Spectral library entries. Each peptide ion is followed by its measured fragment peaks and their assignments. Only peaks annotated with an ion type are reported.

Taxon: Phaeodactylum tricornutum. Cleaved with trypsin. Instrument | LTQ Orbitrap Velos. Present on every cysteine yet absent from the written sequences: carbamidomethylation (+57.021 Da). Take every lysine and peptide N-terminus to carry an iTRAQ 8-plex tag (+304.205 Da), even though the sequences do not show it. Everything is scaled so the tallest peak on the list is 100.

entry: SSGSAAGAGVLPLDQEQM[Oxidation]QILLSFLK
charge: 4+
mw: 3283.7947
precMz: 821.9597
mass_to_charge: [305.21,326.17,451.32,564.40,694.36,711.47,765.40,798.50,893.45,911.59,950.48,1024.67,1049.55,1053.58,1062.09,1118.64,1137.76,1162.64]
ab: [8,6,60,47,9,23,12,61,15,31,100,30,69,6,70,11,7,53]
ann: ["cleaved tag","int. PLD","y1","y2","b5","y3","b6","y4","b8","y5","b9","y6","b10","y15-17^2+","y15^2+","y16^2+","y7","b11"]
P(correct): 99%

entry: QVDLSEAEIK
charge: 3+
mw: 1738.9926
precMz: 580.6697
mass_to_charge: [102.06,173.09,189.09,199.07,201.09,201.12,215.10,217.08,282.70,288.12,305.21,433.27,451.32,532.34,564.40,647.36,675.43,693.44,760.45,764.48,829.47,847.48,893.52,958.51,976.52,980.55,1047.56,1176.60]
ab: [28,4,3,8,13,3,5,9,9,3,13,33,100,20,52,63,7,23,27,16,25,18,4,6,29,6,16,23]
ann: ["imm(E)","int. EA-28","int. SE-28","int. SE-18","int. EA","int. LS","int. VD","int. SE","y2^2+","int. SEA","cleaved tag","b1","y1","b2","y2","b3","y3-18","y3","b4","y4","b5-18","b5","y5","b6-18","b6","y6","b7","b8"]
P(correct): 99%

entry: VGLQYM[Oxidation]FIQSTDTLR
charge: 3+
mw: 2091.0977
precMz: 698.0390
mass_to_charge: [101.07,136.08,175.12,371.24,389.25,404.28,461.30,504.27,574.38,605.32,692.36,702.44,802.41,803.39,820.41,865.51,933.50,948.55,1012.54,1080.57,1081.57,1159.61]
ab: [24,100,37,14,20,42,38,10,34,11,46,92,16,27,76,42,34,11,28,28,29,12]
ann: ["imm(Q)","imm(Y)","y1","y3-18","y3","b1","b2","y4","b3","y5","y6","b4","y7-18","y7-17","y7","b5","y8","b6-64","b6","y9","y9 isotope","b7"]
P(correct): 99%